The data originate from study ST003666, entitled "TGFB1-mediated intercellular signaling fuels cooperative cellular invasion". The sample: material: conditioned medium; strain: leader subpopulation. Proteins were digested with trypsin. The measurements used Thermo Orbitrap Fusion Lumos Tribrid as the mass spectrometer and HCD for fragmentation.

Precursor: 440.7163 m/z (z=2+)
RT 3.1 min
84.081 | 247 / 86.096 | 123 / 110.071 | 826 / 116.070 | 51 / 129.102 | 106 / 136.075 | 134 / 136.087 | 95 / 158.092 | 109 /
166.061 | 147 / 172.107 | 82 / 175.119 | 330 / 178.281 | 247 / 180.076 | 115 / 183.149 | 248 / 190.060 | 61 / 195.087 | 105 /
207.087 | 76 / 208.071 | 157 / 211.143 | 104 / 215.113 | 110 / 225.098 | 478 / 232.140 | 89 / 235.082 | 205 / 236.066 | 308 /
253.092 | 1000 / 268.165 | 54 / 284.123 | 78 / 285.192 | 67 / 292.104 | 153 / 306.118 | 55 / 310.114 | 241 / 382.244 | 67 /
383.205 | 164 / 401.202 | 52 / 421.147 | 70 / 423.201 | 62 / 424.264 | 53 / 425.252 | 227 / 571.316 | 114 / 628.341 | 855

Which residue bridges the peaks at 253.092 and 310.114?
The residue matching the gap of 57.022 is glycine (G), residue mass 57.021.

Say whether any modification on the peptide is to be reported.
None.

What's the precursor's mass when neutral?
With 1.00728 as the proton mass, (m/z − 1.00728) × 2 = 879.418 Da.

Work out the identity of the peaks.
y1 +R = 175.119, y2 +G = 232.140, y5 +EPI = 571.316, y6 +G = 628.341, y7(2+) +H = 383.205, b2 +DH = 253.092, b3 +G = 310.114, y1-NH3 = 158.092, y2-NH3 = 215.113, y4-H2O = 424.264, y4-NH3 = 425.252, b2-H2O = 235.082, b3-H2O = 292.104, b4-H2O = 421.147, a2 = 225.098, internal-PI-CO = 183.149, internal-HG = 195.087, internal-PI = 211.143, internal-PIG = 268.165, internal-GEP = 284.123, imm. L/I = 86.096, imm. H = 110.071

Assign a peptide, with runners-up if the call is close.
DHGEPIGR
Confidence: 0.99

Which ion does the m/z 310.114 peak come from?
m/z 310.114 is due to b3, that is, the first 3 residues (DHG), charge 1+.

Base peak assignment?
The peak at m/z 253.092 belongs to b2, i.e. the first 2 residues (DH), charge 1+.